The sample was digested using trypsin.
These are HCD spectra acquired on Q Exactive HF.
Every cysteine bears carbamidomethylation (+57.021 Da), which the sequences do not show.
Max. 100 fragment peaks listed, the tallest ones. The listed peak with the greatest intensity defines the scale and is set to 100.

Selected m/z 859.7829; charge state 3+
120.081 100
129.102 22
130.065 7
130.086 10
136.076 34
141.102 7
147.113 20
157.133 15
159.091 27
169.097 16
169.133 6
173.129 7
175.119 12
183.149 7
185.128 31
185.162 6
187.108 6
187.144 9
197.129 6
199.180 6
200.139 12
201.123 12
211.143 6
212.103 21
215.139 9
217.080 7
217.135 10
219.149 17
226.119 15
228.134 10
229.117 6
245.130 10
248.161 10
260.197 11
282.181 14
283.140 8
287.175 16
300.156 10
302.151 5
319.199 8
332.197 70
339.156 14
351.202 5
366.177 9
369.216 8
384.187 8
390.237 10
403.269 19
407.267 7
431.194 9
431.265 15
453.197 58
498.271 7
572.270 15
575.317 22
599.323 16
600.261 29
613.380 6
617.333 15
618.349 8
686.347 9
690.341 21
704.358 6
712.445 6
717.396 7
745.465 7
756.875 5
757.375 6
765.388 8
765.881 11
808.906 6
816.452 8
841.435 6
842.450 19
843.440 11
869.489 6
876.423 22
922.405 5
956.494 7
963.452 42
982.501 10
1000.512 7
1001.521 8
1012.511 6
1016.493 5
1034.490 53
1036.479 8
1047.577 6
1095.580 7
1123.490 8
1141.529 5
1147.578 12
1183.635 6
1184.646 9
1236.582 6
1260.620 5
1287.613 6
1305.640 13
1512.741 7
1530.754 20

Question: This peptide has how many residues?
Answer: The peptide is 25 residues long.

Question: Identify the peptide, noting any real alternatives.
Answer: LAFVPALSFTPQGTIASWDGQAATK
Confidence: 0.90

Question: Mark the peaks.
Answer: 120.08 immonium F, 129.10 y1-18, 130.09 y1-17, 141.10 int(PA-28), 147.11 y1, 157.13 a2, 159.09 immonium W, 169.10 int(PA), 169.13 int(VP-28), 173.13 int(LS-28), 185.13 b2, 187.11 y4-17^2+, 187.14 int(TI-28), 197.13 int(VP), 201.12 int(LS), 215.14 int(TI), 226.12 int(PQ), 248.16 y2, 282.18 int(PAL), 283.14 int(PQG), 319.20 y3, 332.20 b3, 369.22 int(PALS), 384.19 int(TPQG), 390.24 y4, 403.27 a4, 431.27 b4, 575.32 y6, 617.33 int(PALSFT), 690.34 y7, 712.45 b7, 756.88 y15-18^2+, 757.38 y15-17^2+, 765.88 y15^2+, 876.42 y8, 963.45 y9, 1034.49 y10, 1147.58 y11, 1305.64 y13, 1512.74 y15-18, 1530.75 y15

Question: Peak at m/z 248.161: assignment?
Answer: The peak at m/z 248.161 is the ion y2, which here means the last 2 residues (TK), charge 1+.

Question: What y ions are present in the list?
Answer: y1, y2, y3, y4, y6, y7, y8, y9, y10, y11, y13 and y15.